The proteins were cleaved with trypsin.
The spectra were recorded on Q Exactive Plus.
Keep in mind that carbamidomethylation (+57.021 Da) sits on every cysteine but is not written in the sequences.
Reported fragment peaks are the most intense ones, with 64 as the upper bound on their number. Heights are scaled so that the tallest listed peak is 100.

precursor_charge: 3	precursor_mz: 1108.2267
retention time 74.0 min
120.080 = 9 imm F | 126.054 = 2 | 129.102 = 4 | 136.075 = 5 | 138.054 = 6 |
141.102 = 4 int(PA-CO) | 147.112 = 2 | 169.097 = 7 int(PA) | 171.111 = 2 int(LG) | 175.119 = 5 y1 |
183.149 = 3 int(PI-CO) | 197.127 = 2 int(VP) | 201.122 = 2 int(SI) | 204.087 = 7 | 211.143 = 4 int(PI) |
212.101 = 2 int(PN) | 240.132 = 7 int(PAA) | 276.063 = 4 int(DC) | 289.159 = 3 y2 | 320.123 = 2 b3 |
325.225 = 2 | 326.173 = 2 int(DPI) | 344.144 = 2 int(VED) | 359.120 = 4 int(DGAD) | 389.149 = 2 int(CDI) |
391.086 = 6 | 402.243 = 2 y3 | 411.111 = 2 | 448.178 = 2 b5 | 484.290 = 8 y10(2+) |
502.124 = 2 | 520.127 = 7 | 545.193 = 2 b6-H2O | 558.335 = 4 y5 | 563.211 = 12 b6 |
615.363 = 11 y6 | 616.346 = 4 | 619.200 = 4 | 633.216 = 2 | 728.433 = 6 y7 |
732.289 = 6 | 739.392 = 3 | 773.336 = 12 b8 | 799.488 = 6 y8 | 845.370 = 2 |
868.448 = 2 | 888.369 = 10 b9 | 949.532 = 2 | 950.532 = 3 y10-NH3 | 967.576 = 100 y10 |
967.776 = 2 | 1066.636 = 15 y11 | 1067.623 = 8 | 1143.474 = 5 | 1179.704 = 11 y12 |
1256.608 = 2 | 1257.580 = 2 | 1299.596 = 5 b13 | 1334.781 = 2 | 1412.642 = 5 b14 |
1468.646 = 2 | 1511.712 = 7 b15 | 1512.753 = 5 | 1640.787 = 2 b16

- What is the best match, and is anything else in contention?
  GFDGADPIDPNSILVEDCDILVPAALGGVINR (99%)